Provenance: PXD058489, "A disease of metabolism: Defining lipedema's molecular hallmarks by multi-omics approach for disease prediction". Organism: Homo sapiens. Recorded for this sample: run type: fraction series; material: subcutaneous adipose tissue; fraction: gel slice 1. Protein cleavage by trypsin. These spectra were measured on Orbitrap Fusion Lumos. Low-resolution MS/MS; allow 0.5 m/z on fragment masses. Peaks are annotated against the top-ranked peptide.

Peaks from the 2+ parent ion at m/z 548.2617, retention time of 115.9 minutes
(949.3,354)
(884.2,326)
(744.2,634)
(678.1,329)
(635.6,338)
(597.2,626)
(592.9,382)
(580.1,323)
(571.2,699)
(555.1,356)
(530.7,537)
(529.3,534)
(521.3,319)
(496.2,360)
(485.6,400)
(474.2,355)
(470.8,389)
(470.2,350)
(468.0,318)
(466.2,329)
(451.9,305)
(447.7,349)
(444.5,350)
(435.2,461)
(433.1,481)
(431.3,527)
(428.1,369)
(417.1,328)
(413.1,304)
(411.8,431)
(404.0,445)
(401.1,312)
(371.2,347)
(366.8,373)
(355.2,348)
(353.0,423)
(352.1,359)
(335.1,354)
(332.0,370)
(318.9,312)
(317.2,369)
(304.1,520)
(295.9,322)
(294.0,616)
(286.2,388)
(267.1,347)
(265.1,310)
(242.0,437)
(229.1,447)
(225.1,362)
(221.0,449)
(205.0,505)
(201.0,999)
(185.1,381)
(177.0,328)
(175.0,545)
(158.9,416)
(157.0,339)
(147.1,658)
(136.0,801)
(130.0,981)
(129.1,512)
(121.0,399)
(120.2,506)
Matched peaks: y1 147.1, a2 177.0, b2 205.0, y2 294.0, b3 352.1, y4 496.2, y5 597.2, y6 744.2, b8 949.3
Hits:
  FGFFTSDFK (secure)
Modified residues: none | Molecular formula: C55H70N10O14 | Theoretical neutral mass: 1094.5073 Da | Intensity explained: 16% | Bond coverage: 6 of 8 | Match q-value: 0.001 | Protein match: Beta-klotho (KLB, Q86Z14) | Position in protein: 942-950 | Taxon: Homo sapiens | Order not fixed by the main ion series: F1-G2, S6-D7